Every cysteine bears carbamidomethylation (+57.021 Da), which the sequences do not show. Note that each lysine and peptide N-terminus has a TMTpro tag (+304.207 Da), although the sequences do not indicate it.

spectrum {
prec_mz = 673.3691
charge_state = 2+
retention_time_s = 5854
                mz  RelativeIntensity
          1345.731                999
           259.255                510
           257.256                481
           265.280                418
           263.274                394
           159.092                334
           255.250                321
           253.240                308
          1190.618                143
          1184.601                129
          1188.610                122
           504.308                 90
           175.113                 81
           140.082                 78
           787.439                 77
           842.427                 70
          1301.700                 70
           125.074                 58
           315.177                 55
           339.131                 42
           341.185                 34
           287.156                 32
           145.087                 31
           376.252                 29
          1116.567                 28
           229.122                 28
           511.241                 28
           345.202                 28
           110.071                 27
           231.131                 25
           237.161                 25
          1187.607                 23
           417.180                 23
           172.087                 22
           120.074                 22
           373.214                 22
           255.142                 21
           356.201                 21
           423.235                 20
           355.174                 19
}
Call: AQPWWTPR (prob. 0.90)
Modifications: only the fixed ones | Monoisotopic mass: 1344.7263 Da | Error: -2.0 ppm | Intensity explained: 31% | Bonds covered: 4 of 7 | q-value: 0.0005 | Order not fixed by the main ion series: P3-W4, T6-R8
Fragment assignments:
373.21,y3
842.43,y6
376.25,b1
504.31,b2
787.44,b4
255.14,y2-NH3
1345.73,precursor
159.09,W immonium

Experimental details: The sample was sourced from Cricetulus griseus. Conditions of this sample: run type: fraction series; strain: CHO-K1 GS; material: cells; extract: tryptic peptides, high pH reversed-phase fraction; fraction: fraction 4. The peptides result from digestion with trypsin. Data acquired on timsTOF Pro.